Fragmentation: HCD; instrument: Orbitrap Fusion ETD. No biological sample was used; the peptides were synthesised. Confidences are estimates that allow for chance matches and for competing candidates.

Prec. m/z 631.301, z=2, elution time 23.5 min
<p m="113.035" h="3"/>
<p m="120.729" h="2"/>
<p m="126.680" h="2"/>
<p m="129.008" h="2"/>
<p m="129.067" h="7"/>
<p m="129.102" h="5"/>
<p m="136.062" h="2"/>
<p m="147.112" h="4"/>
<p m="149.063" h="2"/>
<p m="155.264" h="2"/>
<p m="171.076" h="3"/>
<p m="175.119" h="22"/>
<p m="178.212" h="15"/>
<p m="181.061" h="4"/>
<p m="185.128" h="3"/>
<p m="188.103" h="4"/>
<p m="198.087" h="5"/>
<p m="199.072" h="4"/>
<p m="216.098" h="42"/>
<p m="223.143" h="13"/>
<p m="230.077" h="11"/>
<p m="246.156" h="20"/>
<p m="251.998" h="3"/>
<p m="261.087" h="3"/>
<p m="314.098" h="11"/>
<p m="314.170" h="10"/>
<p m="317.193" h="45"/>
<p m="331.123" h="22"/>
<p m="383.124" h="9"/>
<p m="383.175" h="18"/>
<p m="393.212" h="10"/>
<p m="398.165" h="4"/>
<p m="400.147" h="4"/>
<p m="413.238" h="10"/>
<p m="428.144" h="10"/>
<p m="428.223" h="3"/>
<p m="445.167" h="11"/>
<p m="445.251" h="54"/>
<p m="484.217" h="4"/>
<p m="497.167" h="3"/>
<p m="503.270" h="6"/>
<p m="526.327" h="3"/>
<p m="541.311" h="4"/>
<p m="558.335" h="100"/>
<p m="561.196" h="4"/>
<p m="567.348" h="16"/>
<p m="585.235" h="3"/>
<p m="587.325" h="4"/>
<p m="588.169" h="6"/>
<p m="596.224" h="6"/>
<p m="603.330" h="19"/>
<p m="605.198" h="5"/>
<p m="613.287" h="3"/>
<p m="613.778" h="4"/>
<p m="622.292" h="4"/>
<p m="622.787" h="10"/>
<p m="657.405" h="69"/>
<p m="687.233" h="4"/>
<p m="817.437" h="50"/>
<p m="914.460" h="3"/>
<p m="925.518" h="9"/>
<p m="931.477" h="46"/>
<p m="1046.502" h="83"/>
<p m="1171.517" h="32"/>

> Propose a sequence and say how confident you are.
* TNDNC[Carbamidomethyl]VLQAAR [99%]

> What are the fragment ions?
175.119 y1
188.103 a2
198.087 b2-H2O
199.072 b2-NH3
216.098 b2
230.077 internal ND
246.156 y2
314.098 b3-NH3
317.193 y3
331.123 b3
428.144 b4-NH3
428.223 y4-NH3
445.167 b4
445.251 y4
541.311 y5-NH3
558.335 y5
588.169 b5-NH3
605.198 b5
622.292 prec-H2O++
622.787 prec-NH3++
657.405 y6
687.233 b6-NH3
817.437 y7
931.477 y8
1046.502 y9

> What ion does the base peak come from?
Ion y5 is the peak at m/z 558.335: the last 5 residues (LQAAR), charge 1+.

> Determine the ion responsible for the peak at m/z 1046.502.
At m/z 1046.502 the ion is y9, which denotes the last 9 residues (DNCVLQAAR), charge 1+.

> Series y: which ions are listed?
y1, y2, y3, y4, y5, y6, y7, y8 and y9.